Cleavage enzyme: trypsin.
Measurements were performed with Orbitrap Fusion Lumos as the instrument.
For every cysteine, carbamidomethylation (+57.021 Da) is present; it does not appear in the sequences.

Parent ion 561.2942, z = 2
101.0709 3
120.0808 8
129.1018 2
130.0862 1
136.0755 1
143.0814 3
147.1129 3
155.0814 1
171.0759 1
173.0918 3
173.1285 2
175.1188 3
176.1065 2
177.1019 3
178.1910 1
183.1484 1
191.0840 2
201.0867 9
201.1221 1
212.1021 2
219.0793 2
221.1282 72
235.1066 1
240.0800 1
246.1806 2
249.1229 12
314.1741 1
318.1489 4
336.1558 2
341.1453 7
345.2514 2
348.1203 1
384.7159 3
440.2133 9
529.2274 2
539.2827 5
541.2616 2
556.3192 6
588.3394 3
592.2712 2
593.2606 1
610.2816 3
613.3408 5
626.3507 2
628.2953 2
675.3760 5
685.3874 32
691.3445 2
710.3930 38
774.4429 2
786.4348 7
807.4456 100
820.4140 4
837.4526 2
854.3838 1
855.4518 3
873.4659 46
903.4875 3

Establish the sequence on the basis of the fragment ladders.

Precursor m/z 561.2942, charge 2+, neutral mass 1120.574 Da.

We read the y series from the C-terminus, starting from water plus a proton (19.018):
y1 147.1129: +128.0951 = K
y2 246.1806: +99.0677 = V
y3 345.2514: +99.0708 = V
y5 588.3394: +243.0880 = a gap, perhaps D + Q, or E + N, or G + W
y6 685.3874: +97.0480 = P
y7 786.4348: +101.0474 = T
y8 873.4659: +87.0311 = S
Intact peptide (MH+) less the final y ion: 248.12 = a gap, perhaps F + T

b ladder (N-terminus first), start = proton (1.007):
b2 249.1229: +248.1156 = a gap, perhaps F + T
b3 336.1558: +87.0329 = S

Partial sequence: <248.1156>STP<243.0880>VVK.

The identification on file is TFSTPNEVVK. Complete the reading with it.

248.1156 = TF (calculated 248.116)
243.0880 = NE (calculated 243.086)
The whole peptide comes to 1120.576 Da, against 1120.574 measured.

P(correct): 99%
Fragment matches: imm(F) (120.08); y1-H2O (129.10); y1-NH3 (130.09); y1 (147.11); internal-PN (212.10); a2 (221.13); internal-FS (235.11); y2 (246.18); b2 (249.12); b3 (336.16); internal-PNE (341.15); y3 (345.25); y7-H2O 2+ (384.72); internal-PNEV (440.21); internal-PNEVV (539.28); y5 (588.34); y6 (685.39); y7 (786.43); y8-H2O (855.45); y8 (873.47)